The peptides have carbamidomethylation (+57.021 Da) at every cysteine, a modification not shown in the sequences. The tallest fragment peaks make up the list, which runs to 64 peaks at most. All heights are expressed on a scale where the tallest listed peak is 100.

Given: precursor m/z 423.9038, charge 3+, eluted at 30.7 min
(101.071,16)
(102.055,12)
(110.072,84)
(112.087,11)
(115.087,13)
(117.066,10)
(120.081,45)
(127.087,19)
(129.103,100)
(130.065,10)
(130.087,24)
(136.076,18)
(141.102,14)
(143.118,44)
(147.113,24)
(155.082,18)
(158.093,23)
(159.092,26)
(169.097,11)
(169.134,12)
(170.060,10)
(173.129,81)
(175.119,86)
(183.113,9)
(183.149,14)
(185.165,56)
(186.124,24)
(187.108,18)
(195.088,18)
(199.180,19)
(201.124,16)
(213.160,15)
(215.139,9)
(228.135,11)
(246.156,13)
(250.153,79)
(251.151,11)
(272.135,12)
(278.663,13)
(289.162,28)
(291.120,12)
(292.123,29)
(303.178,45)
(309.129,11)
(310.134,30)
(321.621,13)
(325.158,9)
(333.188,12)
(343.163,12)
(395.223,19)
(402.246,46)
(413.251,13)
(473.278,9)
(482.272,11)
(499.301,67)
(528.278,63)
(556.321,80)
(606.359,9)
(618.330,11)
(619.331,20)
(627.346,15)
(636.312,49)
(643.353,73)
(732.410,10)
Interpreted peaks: 112.087 (imm(R-NH3)), 158.093 (y_1-NH3), 169.097 (b_2-NH3), 175.119 (y_1), 186.124 (b_2), 228.135 (int(GGI)), 250.153 (y_4++), 272.135 (y_2-NH3), 278.663 (y_5++), 289.162 (y_2), 343.163 (int(GGID)), 402.246 (y_3), 413.251 (b_5), 482.272 (y_4-NH3), 499.301 (y_4), 528.278 (b_6), 556.321 (y_5), 627.346 (b_7), 643.353 (y_6)
Ranking:
1. GKGGIDVSGPLNR | confident, 99%
Chemical formula: C53H92N18O18
Cleavages seen: 9 of 12
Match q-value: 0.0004
From protein: UPF0182 protein OGH68_24340 (OGH68_24340, A0ABY6II32)
Location: 516-528
Residues the ladder does not order: G1-K2, G3-I5

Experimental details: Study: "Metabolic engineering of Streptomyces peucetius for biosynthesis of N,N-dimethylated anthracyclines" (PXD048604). Taxon: Streptomyces peucetius subsp. caesius. Digest: trypsin. Data were collected with HCD fragmentation on Q Exactive HF.